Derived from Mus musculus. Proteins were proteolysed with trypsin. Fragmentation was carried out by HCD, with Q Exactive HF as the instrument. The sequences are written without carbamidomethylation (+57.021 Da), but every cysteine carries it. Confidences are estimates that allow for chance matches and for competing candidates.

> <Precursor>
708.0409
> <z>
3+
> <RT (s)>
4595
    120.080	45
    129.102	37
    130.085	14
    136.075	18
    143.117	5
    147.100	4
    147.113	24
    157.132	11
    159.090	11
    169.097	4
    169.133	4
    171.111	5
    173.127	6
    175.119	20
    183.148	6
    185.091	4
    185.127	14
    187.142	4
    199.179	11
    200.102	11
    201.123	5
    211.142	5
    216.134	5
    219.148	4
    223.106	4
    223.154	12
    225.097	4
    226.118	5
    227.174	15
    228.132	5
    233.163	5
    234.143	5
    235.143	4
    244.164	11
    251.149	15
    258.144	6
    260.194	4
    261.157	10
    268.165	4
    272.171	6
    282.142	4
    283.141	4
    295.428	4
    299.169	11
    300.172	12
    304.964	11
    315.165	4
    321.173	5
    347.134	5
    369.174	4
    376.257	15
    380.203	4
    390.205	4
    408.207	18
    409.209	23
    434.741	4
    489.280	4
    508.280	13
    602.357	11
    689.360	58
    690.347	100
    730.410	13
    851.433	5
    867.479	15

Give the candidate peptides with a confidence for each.
ALVHSMQIDFIHQLVQSR
Certainty: 99%

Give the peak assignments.
175.119 -> y1 +R; 390.205 -> y3 +QS; 489.280 -> y4 +V; 602.357 -> y5 +L; 730.410 -> y6 +Q; 867.479 -> y7 +H; 851.433 -> y14(2+); 185.127 -> b2 +AL; 508.280 -> b5 +VHS; 157.132 -> a2; 315.165 -> internal VQS; 347.134 -> internal SMQ; 120.080 -> imm F

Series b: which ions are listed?
b2 and b5.

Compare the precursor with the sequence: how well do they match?
Calc. m/z 708.0457, error -6.8 ppm.